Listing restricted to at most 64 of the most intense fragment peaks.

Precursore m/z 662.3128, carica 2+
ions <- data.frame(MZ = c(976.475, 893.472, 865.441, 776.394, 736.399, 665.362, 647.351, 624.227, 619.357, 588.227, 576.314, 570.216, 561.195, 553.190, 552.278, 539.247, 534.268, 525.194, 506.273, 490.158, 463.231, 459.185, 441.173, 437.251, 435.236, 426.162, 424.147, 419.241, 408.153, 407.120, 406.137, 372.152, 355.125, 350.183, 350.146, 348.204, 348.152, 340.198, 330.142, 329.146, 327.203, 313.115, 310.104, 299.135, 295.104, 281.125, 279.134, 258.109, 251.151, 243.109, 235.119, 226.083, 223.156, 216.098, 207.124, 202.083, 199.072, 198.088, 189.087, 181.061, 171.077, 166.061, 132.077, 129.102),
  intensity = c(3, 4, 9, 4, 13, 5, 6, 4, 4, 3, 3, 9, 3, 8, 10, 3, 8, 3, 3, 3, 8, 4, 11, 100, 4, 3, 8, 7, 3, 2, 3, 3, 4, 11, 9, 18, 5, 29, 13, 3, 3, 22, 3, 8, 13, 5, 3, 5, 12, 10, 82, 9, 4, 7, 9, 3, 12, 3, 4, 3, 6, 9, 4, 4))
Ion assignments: 189.087: a(2)+ | 199.072: b(2)-H2O+ | 202.083: SN internal | 207.124: PH-CO internal | 223.156: HL-CO internal | 235.119: PH internal | 243.109: NQ internal | 251.151: HL internal | 258.109: QE internal | 313.115: b(3)-H2O+ | 329.146: QEA internal | 330.142: SNQ internal | 340.198: y(3)+ | 348.204: PHL internal | 350.146: DPH internal | 372.152: NQE internal | 419.241: y(4)-H2O+ | 437.251: y(4)+ | 441.173: b(4)-H2O+ | 459.185: b(4)+ | 463.231: IDPH internal | 534.268: y(5)-H2O+ | 552.278: y(5)+ | 570.216: b(5)-H2O+ | 588.227: b(5)+ | 647.351: y(6)-H2O+ | 665.362: y(6)+ | 736.399: y(7)+ | 865.441: y(8)+ | 976.475: y(9)-NH3+
Match: ESNQEAIDPHLA
Confidence in the match: 99%
PTMs: none
Chemical formula: C55H86N16O22
Precursor error: +0.6 ppm
Matched intensity: 72%
Organism: Caenorhabditis elegans

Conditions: The sample originates from Caenorhabditis elegans. The sample: strain: syp-4::ha(ie29); gfp::cosa-1(meIs8); genotype: HA-tagged SYP-4, GFP-tagged COSA-1; material: meiotic nuclei from germline; time: young adult (48 hours after L1); medium: peptone-enriched nematode growth medium with E. coli OP50; treatment: bait: anti-HA antibody (SYP-4::HA); extract: anti-HA immunoprecipitation, in-gel digestion. Protease used: chymotrypsin.